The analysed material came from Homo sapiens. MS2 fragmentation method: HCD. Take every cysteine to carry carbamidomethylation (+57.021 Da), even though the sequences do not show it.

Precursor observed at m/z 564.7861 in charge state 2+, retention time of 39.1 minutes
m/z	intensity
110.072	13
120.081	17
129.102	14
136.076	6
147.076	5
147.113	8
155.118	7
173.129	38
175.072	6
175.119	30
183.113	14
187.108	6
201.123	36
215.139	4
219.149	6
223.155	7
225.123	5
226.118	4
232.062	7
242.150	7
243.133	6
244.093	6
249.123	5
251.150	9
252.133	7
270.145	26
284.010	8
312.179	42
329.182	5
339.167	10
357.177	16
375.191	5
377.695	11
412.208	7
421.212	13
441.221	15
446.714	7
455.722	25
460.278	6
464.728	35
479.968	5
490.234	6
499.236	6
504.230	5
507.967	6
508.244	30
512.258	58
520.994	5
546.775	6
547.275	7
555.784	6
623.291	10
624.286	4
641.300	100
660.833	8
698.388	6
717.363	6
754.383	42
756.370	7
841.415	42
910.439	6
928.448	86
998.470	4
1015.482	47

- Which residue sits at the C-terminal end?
  Arginine (R)

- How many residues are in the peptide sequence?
  A total of 10 residues.

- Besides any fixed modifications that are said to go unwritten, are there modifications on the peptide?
  No reportable modification.

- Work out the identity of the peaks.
  175.119 [y1 +R], 312.179 [y2 +H], 441.221 [y3 +E], 512.258 [y4 +A], 641.300 [y5 +E], 754.383 [y6 +L], 377.695 [y6^2], 841.415 [y7 +S], 421.212 [y7^2], 928.448 [y8 +S], 464.728 [y8^2], 1015.482 [y9 +S], 508.244 [y9^2], 201.123 [b2 +LS], 375.191 [b4 +SS], 623.291 [y5-H2O], 412.208 [y7-H2O^2], 910.439 [y8-H2O], 455.722 [y8-H2O^2], 499.236 [y9-H2O^2], 183.113 [b2-H2O], 270.145 [b3-H2O], 357.177 [b4-H2O], 173.129 [a2], 555.784 [prec-H2O^2], 147.076 [SS-CO internal], 175.072 [SS internal], 215.139 [LE-CO internal], 225.123 [LE-H2O internal], 243.133 [LE internal], 110.072 [immonium H]

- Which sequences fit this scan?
  LSSSLEAEHR
Match probability: 0.99
Not ruled out: -